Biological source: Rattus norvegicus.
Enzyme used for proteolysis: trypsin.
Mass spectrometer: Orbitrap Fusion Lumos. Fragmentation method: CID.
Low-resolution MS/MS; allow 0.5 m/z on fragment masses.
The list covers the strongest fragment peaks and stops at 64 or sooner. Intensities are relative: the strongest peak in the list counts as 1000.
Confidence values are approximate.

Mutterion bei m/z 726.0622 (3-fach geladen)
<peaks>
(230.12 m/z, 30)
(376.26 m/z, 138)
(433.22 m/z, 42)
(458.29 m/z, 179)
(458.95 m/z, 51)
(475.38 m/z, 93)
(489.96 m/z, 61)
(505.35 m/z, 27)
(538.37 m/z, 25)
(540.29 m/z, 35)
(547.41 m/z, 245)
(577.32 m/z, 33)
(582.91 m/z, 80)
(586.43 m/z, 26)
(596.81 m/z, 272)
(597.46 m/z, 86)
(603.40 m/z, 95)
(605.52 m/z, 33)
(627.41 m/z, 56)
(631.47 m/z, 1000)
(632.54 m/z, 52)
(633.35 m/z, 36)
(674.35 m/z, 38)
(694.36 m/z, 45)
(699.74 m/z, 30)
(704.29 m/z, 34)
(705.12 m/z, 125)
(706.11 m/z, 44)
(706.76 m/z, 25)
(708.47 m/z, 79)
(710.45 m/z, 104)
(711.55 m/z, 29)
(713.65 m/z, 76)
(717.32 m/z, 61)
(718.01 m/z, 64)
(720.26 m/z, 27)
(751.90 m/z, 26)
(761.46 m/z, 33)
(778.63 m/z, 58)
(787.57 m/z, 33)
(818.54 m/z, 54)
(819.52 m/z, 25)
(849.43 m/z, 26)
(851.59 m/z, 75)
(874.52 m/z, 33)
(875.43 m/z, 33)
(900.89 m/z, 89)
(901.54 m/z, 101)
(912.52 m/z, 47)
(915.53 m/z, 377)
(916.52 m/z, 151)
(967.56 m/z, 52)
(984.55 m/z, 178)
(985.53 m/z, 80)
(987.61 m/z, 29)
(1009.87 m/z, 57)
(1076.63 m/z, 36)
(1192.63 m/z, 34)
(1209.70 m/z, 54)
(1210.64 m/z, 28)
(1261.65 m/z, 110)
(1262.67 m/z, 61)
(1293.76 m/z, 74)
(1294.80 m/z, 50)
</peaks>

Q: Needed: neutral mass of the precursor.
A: M = (m/z − 1.00728) × 3 = 2175.165 Da.

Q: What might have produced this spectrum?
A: [TMT6plex]-TYFSHIDVS[Dehydrated]PGSAQVK[TMT6plex] (good)

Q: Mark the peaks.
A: 631.47 = b9^2 | 915.53 = y7 | 596.81 = b8^2 | 547.41 = b7^2 | 458.29 = y2-NH3 or y7^2 | 984.55 = y8 | 916.52 = y7 M+1 | 376.26 = y1 | 1261.65 = b9 | 710.45 = b4-H2O | 603.40 = y3 | 475.38 = y2 | 900.89 = b15^2 | 985.53 = y8 M+1 | 708.47 = b11^2 | 851.59 = b14^2 | 1293.76 = y11-H2O | 1262.67 = b9 M+1 | 818.54 = y6 | 967.56 = y8-NH3 | 1294.80 = y11-H2O M+1 | 433.22 = b5^2 | 674.35 = y4 | 1192.63 = b8 | 761.46 = y5 | 787.57 = b13^2 | 711.55 = b4-H2O M+1 | 586.43 = y3-NH3 | 751.90 = b12^2 | 819.52 = y6 M+1

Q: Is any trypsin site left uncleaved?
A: Zero missed sites.